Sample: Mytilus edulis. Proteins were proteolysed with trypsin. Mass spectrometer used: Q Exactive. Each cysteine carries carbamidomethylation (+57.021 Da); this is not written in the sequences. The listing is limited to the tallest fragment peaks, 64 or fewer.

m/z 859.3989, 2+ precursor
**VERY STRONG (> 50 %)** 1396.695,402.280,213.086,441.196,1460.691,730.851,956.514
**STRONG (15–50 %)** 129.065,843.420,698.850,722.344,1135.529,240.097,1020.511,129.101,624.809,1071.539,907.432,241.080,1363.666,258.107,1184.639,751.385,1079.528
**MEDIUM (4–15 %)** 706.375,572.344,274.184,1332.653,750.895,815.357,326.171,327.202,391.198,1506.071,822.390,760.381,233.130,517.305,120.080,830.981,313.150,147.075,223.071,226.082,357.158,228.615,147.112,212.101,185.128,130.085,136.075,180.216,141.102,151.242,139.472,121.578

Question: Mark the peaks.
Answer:
147.112  y1
402.280  y3
517.305  y4
760.381  y6
907.432  y7
1020.511  y8
1135.529  y9
624.809  y10^2+
1363.666  y11
1460.691  y12
730.851  y12^2+
258.107  b2
129.101  y1-H2O
130.085  y1-NH3
956.514  y8-CH4SO
1071.539  y9-CH4SO
1396.695  y12-CH4SO
698.850  y12-CH4SO^2+
722.344  y12-NH3^2+
240.097  b2-H2O
241.080  b2-NH3
326.171  internal-PDL
441.196  internal-PDLD

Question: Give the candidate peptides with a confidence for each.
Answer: EQPDLDLM(+15.99)NEDVRK (0.90)

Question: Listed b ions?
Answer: b2.

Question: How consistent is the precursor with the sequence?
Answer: Since the calculated m/z is 859.4067, the error works out to -9.1 ppm.